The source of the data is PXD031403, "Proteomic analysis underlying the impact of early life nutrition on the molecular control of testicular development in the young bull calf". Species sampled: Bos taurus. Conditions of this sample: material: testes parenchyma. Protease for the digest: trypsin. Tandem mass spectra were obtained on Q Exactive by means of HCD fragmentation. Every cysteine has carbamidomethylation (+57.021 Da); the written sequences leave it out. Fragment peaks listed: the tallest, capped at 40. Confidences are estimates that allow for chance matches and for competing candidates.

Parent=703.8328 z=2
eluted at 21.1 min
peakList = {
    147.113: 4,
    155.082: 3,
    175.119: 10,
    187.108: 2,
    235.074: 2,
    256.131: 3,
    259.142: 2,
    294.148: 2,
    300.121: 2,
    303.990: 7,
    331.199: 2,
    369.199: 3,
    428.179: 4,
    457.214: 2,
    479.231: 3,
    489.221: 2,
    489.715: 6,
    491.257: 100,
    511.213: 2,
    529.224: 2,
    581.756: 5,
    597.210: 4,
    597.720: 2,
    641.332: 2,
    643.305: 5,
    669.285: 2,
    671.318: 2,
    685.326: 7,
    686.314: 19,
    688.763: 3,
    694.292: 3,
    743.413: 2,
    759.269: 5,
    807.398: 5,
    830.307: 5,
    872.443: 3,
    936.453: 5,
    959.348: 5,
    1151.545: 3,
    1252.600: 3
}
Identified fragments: y1 = 147.113; b2 = 155.082; b3 = 256.131; y2 = 294.148; y4 = 479.231; b7-H2O = 669.285; y7-CH4SO = 743.413; y7 = 807.398; y8 = 936.453; y10 = 1151.545; y11 = 1252.600
Call: GPTSQESQLNAM(ox)K
ID confidence: 0.90
Mods: oxidation on M12 | Elemental formula: C56H95N17O23S | Calculated monoisotopic mass: 1405.6507 Da | Mass error: +0.2 ppm | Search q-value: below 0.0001 | Protein match: Integrator complex subunit 12 (INTS12, Q32LL5) | Organism: Bos taurus